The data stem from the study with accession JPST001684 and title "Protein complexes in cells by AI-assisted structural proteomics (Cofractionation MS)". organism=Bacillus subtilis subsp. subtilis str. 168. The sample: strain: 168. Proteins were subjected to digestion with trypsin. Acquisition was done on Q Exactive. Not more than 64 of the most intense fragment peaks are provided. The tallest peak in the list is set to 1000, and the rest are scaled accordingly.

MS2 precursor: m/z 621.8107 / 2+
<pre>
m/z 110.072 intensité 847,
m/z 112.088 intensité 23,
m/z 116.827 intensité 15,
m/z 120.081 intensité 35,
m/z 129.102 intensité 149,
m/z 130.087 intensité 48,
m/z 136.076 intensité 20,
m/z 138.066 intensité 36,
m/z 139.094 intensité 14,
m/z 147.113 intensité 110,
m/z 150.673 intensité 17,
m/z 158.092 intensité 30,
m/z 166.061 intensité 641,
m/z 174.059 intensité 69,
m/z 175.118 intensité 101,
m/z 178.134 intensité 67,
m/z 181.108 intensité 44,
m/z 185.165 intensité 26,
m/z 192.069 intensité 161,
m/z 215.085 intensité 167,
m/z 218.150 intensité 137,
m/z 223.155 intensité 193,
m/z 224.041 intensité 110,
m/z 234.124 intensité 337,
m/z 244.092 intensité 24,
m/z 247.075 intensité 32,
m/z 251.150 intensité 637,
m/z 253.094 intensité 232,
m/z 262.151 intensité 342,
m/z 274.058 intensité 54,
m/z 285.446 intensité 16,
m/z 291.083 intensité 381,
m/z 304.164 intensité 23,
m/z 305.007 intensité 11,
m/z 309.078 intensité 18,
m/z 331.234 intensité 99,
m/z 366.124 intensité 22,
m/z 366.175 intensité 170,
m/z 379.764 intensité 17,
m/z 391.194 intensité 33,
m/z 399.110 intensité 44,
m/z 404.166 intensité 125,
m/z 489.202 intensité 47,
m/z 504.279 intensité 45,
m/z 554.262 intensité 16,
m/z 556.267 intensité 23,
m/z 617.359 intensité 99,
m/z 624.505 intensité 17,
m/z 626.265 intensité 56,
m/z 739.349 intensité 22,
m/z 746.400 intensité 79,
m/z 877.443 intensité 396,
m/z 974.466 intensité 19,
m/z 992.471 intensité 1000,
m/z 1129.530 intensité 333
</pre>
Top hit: IHDMELLESR
Confidence: 99%
Chemical formula: C52H87N15O18S | Calculated monoisotopic mass: 1241.6074 Da | Intensity explained: 61% | Cleavages seen: 9 of 9 | Protein: Asparagine--tRNA ligase (asnS, P39772) | Taxon: Bacillus subtilis | Measured neutral mass: 1241.607 Da | Residues the ladder does not order: none
Fragment annotation: 110.072 immonium H, 112.088 immonium R-NH3, 158.092 y1-NH3, 175.118 y1, 223.155 a2, 247.075 internal DM, 251.150 b2, 253.094 internal HD, 262.151 y2, 366.175 b3, 391.194 y3, 489.202 internal DMEL, 504.279 y4, 556.267 y9-H2O(2+), 617.359 y5, 626.265 b5, 739.349 b6, 746.400 y6, 877.443 y7, 974.466 y8-H2O, 992.471 y8, 1129.530 y9